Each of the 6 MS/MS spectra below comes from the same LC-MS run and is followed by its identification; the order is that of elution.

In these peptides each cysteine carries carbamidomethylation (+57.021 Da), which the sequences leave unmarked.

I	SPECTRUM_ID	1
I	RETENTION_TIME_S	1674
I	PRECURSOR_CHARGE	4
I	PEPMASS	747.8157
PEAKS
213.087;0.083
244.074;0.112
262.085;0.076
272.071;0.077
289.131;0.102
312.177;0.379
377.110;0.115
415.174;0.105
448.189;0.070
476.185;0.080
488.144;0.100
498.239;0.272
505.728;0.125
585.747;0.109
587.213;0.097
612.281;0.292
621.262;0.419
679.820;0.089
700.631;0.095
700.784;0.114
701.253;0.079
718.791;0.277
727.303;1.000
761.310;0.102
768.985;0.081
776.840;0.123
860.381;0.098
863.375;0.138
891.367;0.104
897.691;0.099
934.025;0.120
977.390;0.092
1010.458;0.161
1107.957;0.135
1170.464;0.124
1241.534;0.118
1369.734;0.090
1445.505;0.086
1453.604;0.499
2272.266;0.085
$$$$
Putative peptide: GIQCTDVDECKEVPDACFNHNGEHR at M+1
Probability: 0.90
Ions assigned: 727.303 [y12++], 1453.604 [y12], 621.262 [y10++], 312.177 [y2], 612.281 [y5], 718.791 [y12-NH3++], 498.239 [y4], 1010.458 [y8], 863.375 [y7], 505.728 [y8++], 1170.464 [y9], 776.840 [y13++], 1241.534 [y10], 377.110 [internal CTD], 244.074 [internal CT-H2O], 585.747 [y9++], 289.131 [internal CK], 213.087 [internal PD], 262.085 [internal CT]

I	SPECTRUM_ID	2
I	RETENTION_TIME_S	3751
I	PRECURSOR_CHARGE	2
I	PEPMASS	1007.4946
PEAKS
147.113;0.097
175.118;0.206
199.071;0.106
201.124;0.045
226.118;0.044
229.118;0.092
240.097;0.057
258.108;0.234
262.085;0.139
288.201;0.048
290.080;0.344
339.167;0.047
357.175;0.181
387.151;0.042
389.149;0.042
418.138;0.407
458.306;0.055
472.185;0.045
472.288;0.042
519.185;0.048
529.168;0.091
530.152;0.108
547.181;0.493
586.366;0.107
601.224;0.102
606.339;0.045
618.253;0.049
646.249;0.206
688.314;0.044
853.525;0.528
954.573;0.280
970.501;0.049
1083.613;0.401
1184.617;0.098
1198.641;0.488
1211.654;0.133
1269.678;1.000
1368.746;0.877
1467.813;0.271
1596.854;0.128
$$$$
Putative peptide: CEQEVVADETPAVQAVLR
Probability: 0.99
Ions assigned: 1269.678 [y12], 1368.746 [y13], 853.525 [y8], 547.181 [b4], 1198.641 [y11], 418.138 [b3], 1083.613 [y10], 290.080 [b2], 954.573 [y9], 1467.813 [y14], 258.108 [internal EQ], 646.249 [b5], 175.118 [y1], 357.175 [internal QEV], 262.085 [a2], 1596.854 [y15], 530.152 [b4-NH3], 586.366 [y5], 229.118 [internal EV], 529.168 [b4-H2O], 240.097 [internal EQ-H2O], 458.306 [y4], 618.253 [a5], 288.201 [y2], 519.185 [a4], 339.167 [internal QEV-H2O], 201.124 [internal EV-CO], 387.151 [internal EQE]

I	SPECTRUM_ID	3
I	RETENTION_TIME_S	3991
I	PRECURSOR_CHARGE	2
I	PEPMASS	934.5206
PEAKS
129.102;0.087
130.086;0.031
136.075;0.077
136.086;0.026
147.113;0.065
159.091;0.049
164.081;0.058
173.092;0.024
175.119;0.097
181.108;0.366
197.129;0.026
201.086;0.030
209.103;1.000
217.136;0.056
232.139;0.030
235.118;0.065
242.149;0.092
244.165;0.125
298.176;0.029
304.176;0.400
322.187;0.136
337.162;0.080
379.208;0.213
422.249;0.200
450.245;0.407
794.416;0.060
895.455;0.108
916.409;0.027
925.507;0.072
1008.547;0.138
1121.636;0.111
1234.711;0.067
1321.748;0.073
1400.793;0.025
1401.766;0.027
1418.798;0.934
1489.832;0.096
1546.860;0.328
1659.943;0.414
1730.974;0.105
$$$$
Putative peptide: HALGAPSLLLTGTQLYGR
Probability: 0.99
Ions assigned: 209.103 [b2], 1418.798 [y13], 1659.943 [y16], 450.245 [b5], 304.176 [b3-H2O], 181.108 [a2], 1546.860 [y15], 379.208 [b4], 422.249 [a5], 1008.547 [y9], 322.187 [b3], 1121.636 [y10], 895.455 [y8], 1730.974 [y17], 175.119 [y1], 1489.832 [y14], 242.149 [internal QL], 136.075 [imm. Y], 1321.748 [y12], 925.507 [parent-H2O++], 1234.711 [y11], 794.416 [y7], 232.139 [y2], 298.176 [internal PSL], 1401.766 [y13-NH3], 1400.793 [y13-H2O]

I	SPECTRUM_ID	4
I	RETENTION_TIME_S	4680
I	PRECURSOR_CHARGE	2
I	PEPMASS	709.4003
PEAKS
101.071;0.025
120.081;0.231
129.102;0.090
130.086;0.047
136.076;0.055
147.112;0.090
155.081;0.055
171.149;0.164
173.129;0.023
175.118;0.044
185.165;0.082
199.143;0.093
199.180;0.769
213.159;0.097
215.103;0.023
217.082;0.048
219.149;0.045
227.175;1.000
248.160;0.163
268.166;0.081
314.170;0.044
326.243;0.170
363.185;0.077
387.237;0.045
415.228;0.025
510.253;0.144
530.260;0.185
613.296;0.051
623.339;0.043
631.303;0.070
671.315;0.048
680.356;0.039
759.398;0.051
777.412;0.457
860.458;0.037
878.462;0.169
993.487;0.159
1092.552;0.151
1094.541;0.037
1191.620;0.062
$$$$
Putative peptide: LLVVDTPGLFDTK
Probability: 0.99
Ions assigned: 227.175 [b2], 199.180 [a2], 777.412 [y7], 120.081 [imm. F], 530.260 [internal PGLFD], 326.243 [b3], 878.462 [y8], 171.149 [internal VV-CO], 248.160 [y2], 993.487 [y9], 1092.552 [y10], 510.253 [y4], 213.159 [internal LV], 199.143 [internal VV], 147.112 [y1], 129.102 [y1-H2O], 185.165 [internal LV-CO], 268.166 [internal PGL], 363.185 [y3], 631.303 [internal PGLFDT], 1191.620 [y11], 155.081 [internal PG], 759.398 [y7-H2O], 217.082 [internal DT], 130.086 [y1-NH3], 314.170 [internal VVD], 623.339 [y5], 680.356 [y6], 860.458 [y8-H2O], 215.103 [internal VD]

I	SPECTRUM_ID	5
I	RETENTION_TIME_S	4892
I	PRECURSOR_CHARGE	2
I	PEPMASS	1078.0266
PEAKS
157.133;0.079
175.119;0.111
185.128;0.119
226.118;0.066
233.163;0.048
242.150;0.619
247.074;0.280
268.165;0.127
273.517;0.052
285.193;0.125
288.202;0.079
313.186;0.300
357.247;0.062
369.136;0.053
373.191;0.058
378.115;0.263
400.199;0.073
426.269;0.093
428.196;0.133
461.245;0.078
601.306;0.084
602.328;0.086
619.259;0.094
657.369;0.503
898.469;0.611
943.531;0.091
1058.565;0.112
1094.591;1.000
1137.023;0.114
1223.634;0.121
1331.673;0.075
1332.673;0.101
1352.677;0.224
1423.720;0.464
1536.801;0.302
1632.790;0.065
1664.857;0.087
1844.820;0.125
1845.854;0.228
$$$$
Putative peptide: MDMLQLAEEPVPQAGQELR
Probability: 0.99
Ions assigned: 1094.591 [y10], 242.150 [internal LQ], 898.469 [y8], 1423.720 [y13], 1536.801 [y14], 313.186 [internal QLA], 247.074 [b2], 378.115 [b3], 1352.677 [y12], 1223.634 [y11], 185.128 [internal LA], 175.119 [y1], 619.259 [b5], 426.269 [internal LQLA], 1664.857 [y15], 602.328 [y5], 157.133 [internal LA-CO], 288.202 [y2], 226.118 [internal PQ], 373.191 [internal MLQ]

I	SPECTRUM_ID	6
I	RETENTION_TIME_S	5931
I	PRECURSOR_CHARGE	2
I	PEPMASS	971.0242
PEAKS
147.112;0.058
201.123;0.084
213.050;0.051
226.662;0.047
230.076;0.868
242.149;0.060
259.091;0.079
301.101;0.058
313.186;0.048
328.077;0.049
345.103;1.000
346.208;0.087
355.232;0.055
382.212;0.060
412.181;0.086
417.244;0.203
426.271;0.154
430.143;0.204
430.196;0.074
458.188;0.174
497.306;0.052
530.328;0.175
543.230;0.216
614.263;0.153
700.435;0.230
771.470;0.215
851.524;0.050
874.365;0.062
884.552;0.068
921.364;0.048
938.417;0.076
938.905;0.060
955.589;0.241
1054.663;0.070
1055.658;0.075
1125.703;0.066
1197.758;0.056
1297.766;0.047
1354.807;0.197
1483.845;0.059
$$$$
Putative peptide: NDDIQGTAAVALAGLLAAQK at M+1
Probability: 0.85
Ions assigned: 345.103 [b3], 230.076 [b2], 955.589 [y10], 700.435 [y7], 771.470 [y8], 417.244 [y4], 1354.807 [y15], 530.328 [y5], 458.188 [b4], 346.208 [y3], 1055.658 [y11 M+1], 1054.663 [y11], 884.552 [y9], 1125.703 [y12], 242.149 [internal IQ], 147.112 [y1], 355.232 [internal AVAL], 213.050 [b2-NH3], 328.077 [b3-NH3], 313.186 [internal AAVA], 1297.766 [y14]

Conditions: Source organism: Homo sapiens. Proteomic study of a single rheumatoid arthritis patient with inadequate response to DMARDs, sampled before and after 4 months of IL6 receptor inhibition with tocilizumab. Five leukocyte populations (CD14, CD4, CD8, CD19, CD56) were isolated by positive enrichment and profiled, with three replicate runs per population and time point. The fragments were produced by HCD.